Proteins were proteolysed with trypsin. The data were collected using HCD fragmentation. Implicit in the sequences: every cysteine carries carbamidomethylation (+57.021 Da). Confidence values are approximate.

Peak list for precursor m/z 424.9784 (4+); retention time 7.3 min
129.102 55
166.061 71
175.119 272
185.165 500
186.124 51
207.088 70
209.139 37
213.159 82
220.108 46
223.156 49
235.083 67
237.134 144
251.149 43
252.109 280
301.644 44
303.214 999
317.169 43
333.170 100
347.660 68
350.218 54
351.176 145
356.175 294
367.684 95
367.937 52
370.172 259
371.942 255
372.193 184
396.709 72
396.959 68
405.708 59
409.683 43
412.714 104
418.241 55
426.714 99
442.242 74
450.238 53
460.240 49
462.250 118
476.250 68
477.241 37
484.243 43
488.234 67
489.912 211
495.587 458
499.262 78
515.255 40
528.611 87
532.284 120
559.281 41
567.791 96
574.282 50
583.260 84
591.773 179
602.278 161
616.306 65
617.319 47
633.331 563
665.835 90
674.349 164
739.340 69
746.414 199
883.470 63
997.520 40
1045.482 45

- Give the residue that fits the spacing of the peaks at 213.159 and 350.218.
  The step is 137.059; histidine (H) has residue mass 137.059 and matches it.

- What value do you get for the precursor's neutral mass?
  1695.884 Da. Working: subtract the proton mass 1.00728 from the m/z, then multiply by 4.

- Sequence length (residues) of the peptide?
  It has 14 residues.

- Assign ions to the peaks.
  {"303.214": "y2", "633.331": "y5", "185.165": "a2", "495.587": "y12^3+", "252.109": "HN internal", "175.119": "y1", "371.942": "y12^4+", "746.414": "y6", "372.193": "y12^4+ 13C", "674.349": "y11^2+", "351.176": "VHN internal", "237.134": "VH internal", "532.284": "y4", "567.791": "y9^2+", "665.835": "y11-17^2+", "528.611": "y13^3+", "213.159": "b2", "499.262": "y8^2+", "442.242": "y7^2+", "396.709": "y13^4+", "476.250": "b8^2+", "396.959": "y13^4+ 13C", "488.234": "HNVH internal", "616.306": "y5-17", "883.470": "y7", "418.241": "y3", "350.218": "b3", "223.156": "HI-28 internal", "617.319": "y10^2+", "317.169": "y5^2+", "251.149": "HI internal", "559.281": "y9-17^2+", "997.520": "y8", "515.255": "y4-17", "209.139": "VH-28 internal"}

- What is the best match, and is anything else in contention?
  LVHNVHNHITNDKR
Match probability: 99%